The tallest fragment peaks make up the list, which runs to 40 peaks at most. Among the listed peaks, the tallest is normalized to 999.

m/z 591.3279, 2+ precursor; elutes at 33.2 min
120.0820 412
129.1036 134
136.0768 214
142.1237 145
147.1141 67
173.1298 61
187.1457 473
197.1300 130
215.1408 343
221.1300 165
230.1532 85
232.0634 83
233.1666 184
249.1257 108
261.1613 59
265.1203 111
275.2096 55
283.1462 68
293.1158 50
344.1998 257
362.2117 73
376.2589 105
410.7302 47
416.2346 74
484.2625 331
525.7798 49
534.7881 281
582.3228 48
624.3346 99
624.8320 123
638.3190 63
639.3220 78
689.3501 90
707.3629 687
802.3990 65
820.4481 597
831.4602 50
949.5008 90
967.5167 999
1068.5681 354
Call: ITFIDSETKK, secure
PTMs: none
Monoisotopic mass: 1180.6340 Da
Intensity explained: 83%
Backbone bonds with an ion: 7 of 9
Protein match: Serine/threonine-protein kinase 35 (STK35, Q8TDR2)
Peak annotations: 120.08 = Imm-F, 129.10 = y1-H2O+, 147.11 = y1+, 187.15 = a2+, 197.13 = b2-H2O+, 215.14 = b2+, 221.13 = internal-TF-CO, 230.15 = internal-TK, 233.17 = internal-FI-CO, 249.13 = internal-TF, 261.16 = internal-FI, 275.21 = y2+, 344.20 = b3-H2O+, 362.21 = b3+, 376.26 = y3+, 410.73 = y7++, 484.26 = y8++, 525.78 = y9-H2O++, 534.79 = y9++, 582.32 = parent-H2O++, 689.35 = y6-H2O+, 707.36 = y6+, 820.45 = y7+, 949.50 = y8-H2O+, 967.52 = y8+, 1068.57 = y9+

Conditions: Derived from Homo sapiens. Proteins were proteolysed with trypsin. The fragmentation method was HCD.